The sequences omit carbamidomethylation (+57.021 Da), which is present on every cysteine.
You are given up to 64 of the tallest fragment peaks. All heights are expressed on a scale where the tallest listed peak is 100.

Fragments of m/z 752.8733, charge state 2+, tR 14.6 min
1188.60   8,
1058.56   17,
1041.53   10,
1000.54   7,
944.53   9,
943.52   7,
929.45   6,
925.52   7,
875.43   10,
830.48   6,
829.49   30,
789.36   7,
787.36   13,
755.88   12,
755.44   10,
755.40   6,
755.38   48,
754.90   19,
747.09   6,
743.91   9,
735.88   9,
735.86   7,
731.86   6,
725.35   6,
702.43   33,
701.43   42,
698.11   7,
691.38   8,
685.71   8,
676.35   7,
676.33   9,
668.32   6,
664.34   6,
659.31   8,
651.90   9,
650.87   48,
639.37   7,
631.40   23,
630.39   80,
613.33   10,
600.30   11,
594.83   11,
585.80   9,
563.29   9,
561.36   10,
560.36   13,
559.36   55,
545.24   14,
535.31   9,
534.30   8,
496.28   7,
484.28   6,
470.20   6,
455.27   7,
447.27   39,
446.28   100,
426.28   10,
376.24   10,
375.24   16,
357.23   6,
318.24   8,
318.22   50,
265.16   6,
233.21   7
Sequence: GFIEDNQAAIAEAR (near certain)
Modified residues: none | Elemental formula: C64H101N19O23 | Theoretical neutral mass: 1503.7318 Da | Mass error: +0.2 ppm | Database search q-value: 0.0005 | From protein: ATP-dependent 6-phosphofructokinase (PFK2, A6ZMR7) | Protein positions: 877-890 | Species: Saccharomyces cerevisiae | Observed mass: 1503.732 Da
Ion assignments: {"375.24": "y_3", "446.28": "y_4", "559.36": "y_5", "630.39": "y_6", "701.43": "y_7", "829.49": "y_8", "943.52": "y_9", "1058.56": "y_10", "650.87": "y_12++", "318.22": "b_3", "676.33": "b_6", "875.43": "b_8", "357.23": "y_3-H2O", "613.33": "y_6-NH3", "925.52": "y_9-H2O", "545.24": "b_5-NH3", "659.31": "b_6-NH3", "787.36": "b_7-NH3", "929.45": "b_9-NH3", "534.30": "a_5", "1041.53": "b_10-H2O or y_10-NH3", "743.91": "precursor-H2O++", "560.36": "y_5 13C", "631.40": "y_6 13C", "830.48": "y_8 13C"}

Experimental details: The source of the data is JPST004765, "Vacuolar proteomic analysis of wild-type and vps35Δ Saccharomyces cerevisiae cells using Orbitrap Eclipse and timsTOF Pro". The sample material stems from Saccharomyces cerevisiae. Label-free proteomics of vacuoles isolated from wild-type and vps35Δ (retromer-deficient) Saccharomyces cerevisiae BY4741 cells harvested at stationary phase. The aim is to identify retromer cargoes that accumulate on vacuoles when retromer fails and that promote vacuolar membrane curvature linked to lipid droplet degradation. The sample: strain: BY4741; material: isolated vacuoles; genotype: vps35 deletion; time: stationary phase. Proteins were proteolysed with trypsin. Expect fragment mass errors of up to 0.5 m/z.